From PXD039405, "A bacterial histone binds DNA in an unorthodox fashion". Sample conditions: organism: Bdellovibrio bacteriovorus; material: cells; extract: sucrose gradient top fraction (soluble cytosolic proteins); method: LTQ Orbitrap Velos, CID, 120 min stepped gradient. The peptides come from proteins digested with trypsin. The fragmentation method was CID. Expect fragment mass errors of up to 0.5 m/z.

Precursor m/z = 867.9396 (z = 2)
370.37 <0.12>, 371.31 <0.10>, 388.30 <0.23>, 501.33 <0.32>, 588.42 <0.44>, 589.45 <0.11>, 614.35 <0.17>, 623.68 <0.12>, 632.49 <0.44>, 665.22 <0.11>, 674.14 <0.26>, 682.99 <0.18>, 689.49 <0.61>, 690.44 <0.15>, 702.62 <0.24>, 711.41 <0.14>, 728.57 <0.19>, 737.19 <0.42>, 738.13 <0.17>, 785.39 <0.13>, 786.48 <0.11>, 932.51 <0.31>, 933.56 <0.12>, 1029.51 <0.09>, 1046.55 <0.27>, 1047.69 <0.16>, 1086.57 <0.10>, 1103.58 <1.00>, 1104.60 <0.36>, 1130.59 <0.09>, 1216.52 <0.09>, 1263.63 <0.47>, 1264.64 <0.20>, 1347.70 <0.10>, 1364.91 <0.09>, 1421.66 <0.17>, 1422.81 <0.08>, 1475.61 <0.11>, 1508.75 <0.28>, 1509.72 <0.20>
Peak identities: 370.37 y3-H2O; 388.30 y3; 501.33 y4; 588.42 y5; 589.45 y5 M+1; 614.35 b6-H2O; 632.49 y11++ or b6; 682.99 y12++; 689.49 y6; 690.44 y6 M+1; 702.62 y13-H2O++; 711.41 y13++; 785.39 b8-H2O; 932.51 y8; 933.56 y8 M+1; 1029.51 b10-NH3; 1046.55 y9 or b10; 1086.57 y10-NH3; 1103.58 y10; 1104.60 y10 M+1; 1130.59 b11-NH3; 1216.52 b12-H2O; 1263.63 y11; 1264.64 y11 M+1; 1347.70 b13; 1421.66 y13; 1422.81 y13 M+1; 1475.61 b14; 1508.75 y14; 1509.72 y14 M+1
Ranking:
- LISGTC(+57.02)GNNETSLQIK (99%)
PTMs: carbamidomethylation on C6; Calculated monoisotopic mass: 1733.8618 Da; Share of listed intensity explained: 81%; Species: Bdellovibrio bacteriovorus; Precursor neutral mass: 1733.865 Da; Order not shown by the fragments: G7-N8, N9-E10, I15-K16